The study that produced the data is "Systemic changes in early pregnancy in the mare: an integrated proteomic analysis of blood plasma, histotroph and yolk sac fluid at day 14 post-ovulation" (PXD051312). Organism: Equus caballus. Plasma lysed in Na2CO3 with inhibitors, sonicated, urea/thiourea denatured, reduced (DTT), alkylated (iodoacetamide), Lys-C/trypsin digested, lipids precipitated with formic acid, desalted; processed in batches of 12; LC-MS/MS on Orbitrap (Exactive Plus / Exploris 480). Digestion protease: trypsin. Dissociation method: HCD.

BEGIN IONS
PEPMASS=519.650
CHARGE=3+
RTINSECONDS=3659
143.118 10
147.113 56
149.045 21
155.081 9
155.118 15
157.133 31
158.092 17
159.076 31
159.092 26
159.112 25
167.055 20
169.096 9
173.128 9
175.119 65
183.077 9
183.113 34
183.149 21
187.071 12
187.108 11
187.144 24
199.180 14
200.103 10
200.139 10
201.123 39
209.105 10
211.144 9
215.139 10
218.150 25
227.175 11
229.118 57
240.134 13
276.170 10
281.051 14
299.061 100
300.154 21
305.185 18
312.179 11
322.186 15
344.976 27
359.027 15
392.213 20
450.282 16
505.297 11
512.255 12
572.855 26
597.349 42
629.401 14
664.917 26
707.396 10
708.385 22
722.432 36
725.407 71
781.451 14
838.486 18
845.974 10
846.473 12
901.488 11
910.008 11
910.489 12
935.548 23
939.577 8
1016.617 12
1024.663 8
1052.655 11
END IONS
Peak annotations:
147.113 y1
218.150 y2
305.185 y3
392.213 y4
505.297 y5
1016.617 y9
572.855 y10²⁺
629.401 y11²⁺
664.917 y12²⁺
722.432 y13²⁺
229.118 b2
300.154 b3
939.577 b8
1052.655 b9
200.139 y2-H2O
201.123 a2
Sequences that fit: {"LDALKERILLSSAK": "99%"}
Modified residues: none
Calculated mass: 1555.9297 Da
Explained intensity: 29%
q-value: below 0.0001
Organism: Equus caballus
Order not fixed by the main ion series: E6-I8